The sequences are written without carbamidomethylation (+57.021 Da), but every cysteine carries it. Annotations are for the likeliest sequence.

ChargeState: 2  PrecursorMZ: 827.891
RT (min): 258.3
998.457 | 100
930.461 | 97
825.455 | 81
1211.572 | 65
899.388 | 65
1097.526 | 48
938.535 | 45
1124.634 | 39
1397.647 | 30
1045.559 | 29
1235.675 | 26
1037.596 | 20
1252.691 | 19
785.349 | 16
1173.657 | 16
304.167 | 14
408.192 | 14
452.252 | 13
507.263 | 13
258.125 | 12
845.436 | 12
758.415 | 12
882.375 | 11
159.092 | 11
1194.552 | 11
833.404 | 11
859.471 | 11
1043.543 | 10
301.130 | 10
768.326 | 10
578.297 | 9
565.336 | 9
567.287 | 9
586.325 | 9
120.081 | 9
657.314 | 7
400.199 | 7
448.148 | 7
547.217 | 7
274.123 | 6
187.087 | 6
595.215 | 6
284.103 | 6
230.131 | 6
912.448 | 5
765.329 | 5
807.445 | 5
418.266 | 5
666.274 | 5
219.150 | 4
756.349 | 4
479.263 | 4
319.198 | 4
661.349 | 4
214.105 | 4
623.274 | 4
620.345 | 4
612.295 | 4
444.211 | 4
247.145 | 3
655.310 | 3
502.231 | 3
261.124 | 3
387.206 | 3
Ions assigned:
| m/z | ion |
|---|---|
| 452.252 | y4 |
| 567.287 | y5 +D |
| 785.349 | y6 +W[+31.9898] |
| 899.388 | y7 +N |
| 998.457 | y8 +V |
| 1097.526 | y9 +V |
| 1211.572 | y10 +N |
| 1397.647 | y11 +W |
| 258.125 | b2 +AW |
| 444.211 | b3 +W |
| 657.314 | b5 +NV |
| 768.326 | y6-NH3 |
| 882.375 | y7-NH3 |
| 1194.552 | y10-NH3 |
| 230.131 | a2 |
| 301.130 | internal WN |
| 400.199 | internal WNV |
| 448.148 | internal NW[+31.9898]D |
| 547.217 | internal VNW[+31.9898]D |
| 595.215 | internal NW[+31.9898]DF |
| 120.081 | immonium F |
| 159.092 | immonium W |
Best match: AWWNVVNW[+31.9898]DFASK
ID confidence: 90%
Formula: C79H103N19O21; Share of listed intensity explained: 44%; Cleavages seen: 8 of 12; Organism: Toxoplasma gondii

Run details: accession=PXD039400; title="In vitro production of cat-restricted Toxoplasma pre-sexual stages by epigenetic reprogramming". Organisms in this study: Homo sapiens and Toxoplasma gondii RH. The protease used was trypsin. Analysis was carried out on Q Exactive HF.